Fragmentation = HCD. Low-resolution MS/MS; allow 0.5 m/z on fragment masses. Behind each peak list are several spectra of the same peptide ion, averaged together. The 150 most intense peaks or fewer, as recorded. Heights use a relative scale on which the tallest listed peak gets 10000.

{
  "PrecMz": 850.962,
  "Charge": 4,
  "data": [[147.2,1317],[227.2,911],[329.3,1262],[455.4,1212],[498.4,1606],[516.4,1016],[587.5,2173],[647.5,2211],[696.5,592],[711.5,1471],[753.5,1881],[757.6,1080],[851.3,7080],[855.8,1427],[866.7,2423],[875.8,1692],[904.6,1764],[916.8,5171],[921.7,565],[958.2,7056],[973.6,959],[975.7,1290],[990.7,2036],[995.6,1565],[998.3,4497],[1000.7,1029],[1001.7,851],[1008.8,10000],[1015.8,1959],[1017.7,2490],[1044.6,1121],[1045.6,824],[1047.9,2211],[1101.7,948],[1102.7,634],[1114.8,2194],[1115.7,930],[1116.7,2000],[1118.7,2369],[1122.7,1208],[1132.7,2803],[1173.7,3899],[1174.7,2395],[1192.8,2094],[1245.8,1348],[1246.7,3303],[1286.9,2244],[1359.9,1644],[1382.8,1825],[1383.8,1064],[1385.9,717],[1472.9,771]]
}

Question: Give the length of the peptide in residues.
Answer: The peptide is 32 residues long.

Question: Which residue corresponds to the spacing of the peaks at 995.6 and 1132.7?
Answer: Between the peaks lies a gap of 137.1, matching histidine (H), for which the residue mass is 137.1.

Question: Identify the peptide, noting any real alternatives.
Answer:
1. ATALLPEHALVGLVTFGTQVHLHELGFSDLSK 0.99

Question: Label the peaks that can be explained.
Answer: y18^2 = 1008.8, y17^2 = 958.2, b12 = 1173.7, y10 = 1132.7, b10 = 1017.7, b12 iso1 = 1174.7, b13 = 1286.9, y20^2 = 1114.8, b12^2 = 587.5, y22^2 = 1192.8, b11 = 1116.7, y28^3 = 1015.8, y7 = 753.5, y12 = 1382.8, b9 = 904.6, y16-H2O^2 = 875.8, y9^2 = 498.4, y9 = 995.6, y11 = 1245.8, y1 = 147.2, y3-H2O or a4 = 329.3, y12 iso1 = 1383.8, b14 = 1385.9

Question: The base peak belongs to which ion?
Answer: m/z 1008.8 represents y18^2, namely the last 18 residues (TFGTQVHLHELGFSDLSK), charge 2+.

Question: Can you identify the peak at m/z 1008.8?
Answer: The ion y18^2 gives the peak at m/z 1008.8; it corresponds to the last 18 residues (TFGTQVHLHELGFSDLSK), charge 2+.

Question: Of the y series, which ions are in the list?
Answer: y1, y7, y9, y10, y11, y12, y17, y18, y20, y22 and y28.